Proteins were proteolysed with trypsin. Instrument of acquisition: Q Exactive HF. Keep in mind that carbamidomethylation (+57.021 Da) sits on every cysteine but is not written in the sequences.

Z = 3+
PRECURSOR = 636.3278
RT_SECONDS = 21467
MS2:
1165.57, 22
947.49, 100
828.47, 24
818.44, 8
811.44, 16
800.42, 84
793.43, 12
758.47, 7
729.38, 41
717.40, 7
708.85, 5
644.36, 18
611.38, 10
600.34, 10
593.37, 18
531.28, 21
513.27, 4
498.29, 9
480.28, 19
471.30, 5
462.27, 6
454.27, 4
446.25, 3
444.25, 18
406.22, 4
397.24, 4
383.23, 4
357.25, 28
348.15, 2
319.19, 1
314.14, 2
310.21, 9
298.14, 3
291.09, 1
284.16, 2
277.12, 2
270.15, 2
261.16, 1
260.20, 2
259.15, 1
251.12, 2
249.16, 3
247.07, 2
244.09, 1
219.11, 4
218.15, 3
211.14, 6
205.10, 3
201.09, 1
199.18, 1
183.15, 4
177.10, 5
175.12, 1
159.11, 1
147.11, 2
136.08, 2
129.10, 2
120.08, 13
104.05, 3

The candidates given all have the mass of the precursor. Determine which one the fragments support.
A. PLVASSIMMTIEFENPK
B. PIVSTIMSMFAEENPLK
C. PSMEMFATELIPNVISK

Answer B: PIVSTIMSMFAEENPLK.

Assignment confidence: firm, 99%
Interpreted peaks:
* 104.05 = imm. M
* 120.08 = imm. F
* 129.10 = y1-H2O
* 147.11 = y1
* 183.15 = a2
* 201.09 = int(AE)
* 211.14 = b2
* 219.11 = int(FA)
* 244.09 = int(EN)
* 260.20 = y2
* 310.21 = b3
* 348.15 = int(FAE)
* 357.25 = y3
* 397.24 = b4
* 471.30 = y4
* 480.28 = b5-H2O
* 498.29 = b5
* 593.37 = b6-H2O
* 600.34 = y5
* 611.38 = b6
* 729.38 = y6
* 800.42 = y7
* 811.44 = b8-H2O
* 947.49 = y8
* 1165.57 = y10